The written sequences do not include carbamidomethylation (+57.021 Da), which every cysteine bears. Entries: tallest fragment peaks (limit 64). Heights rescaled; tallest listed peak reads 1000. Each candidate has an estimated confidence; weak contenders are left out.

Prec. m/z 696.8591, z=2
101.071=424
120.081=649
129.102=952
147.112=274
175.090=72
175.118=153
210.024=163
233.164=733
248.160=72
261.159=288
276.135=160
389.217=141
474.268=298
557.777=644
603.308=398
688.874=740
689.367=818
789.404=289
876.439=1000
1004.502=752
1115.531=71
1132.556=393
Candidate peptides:
1. IFQQSSVEGLER (fair, 70%)
2. LFQQSSVEGLER (speculative, 30%)
Leucine and isoleucine cannot be told apart here.
Observed mass: 1391.704 Da
Identified fragments, assuming the first: immonium Q (101.07), immonium F (120.08), y1 (175.12), a2 (233.16), b2 (261.16), internal FQ (276.14), b3 (389.22), y4 (474.27), y10-H2O++ (557.78), y5 (603.31), y7 (789.40), y8 (876.44), y9 (1004.50), y10-NH3 (1115.53), y10 (1132.56)

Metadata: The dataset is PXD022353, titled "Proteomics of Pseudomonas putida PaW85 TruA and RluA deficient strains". Sample species: Pseudomonas putida KT2440. Sample details: strain: PaW85 (KT2440 isogenic); material: whole cells; genotype: truA deletion; medium: M9 glucose + casamino acids; time: mid-log phase. The digesting enzyme was trypsin. Tandem mass spectra were obtained on LTQ Orbitrap XL.